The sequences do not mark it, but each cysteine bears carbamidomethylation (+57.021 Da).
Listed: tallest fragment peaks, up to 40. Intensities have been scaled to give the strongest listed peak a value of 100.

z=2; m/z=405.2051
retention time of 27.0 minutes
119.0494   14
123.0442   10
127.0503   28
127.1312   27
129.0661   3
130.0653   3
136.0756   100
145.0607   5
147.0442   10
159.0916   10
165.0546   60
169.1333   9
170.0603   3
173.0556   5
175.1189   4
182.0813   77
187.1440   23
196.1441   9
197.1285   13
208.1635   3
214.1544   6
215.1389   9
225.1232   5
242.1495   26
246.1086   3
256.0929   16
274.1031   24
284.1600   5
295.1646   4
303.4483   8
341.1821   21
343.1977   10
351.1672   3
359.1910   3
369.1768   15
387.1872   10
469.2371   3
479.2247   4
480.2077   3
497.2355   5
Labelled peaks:
  136.0756 imm(Y)
  182.0813 y1
  242.1495 int(IQ)
  274.1031 b3
  187.1440 int(TI-CO)
  256.0929 b3-H2O
  369.1768 b4-H2O
  197.1285 int(TI-H2O)
  387.1872 b4
  343.1977 int(TIQ)
  215.1389 int(TI)
  214.1544 int(IQ-CO)
  497.2355 b5-H2O
  145.0607 a2
  173.0556 b2
  295.1646 y2
  359.1910 a4
  246.1086 a3
Hits:
1. GDTIQLY, probability 0.98
Modified residues: none | Formula: C36H56N8O13 | Calculated mass: 808.3967 Da | Share of listed intensity explained: 59% | Bond coverage: 5 of 6 | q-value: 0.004 | Organism: Homo sapiens | Termini: one end was not made by the enzyme | Order taken from the database: G1-D2

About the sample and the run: This sample is of Homo sapiens origin. Recorded for this sample: material: sputum. The proteins underwent trypsin digestion. The data come from Q Exactive HF.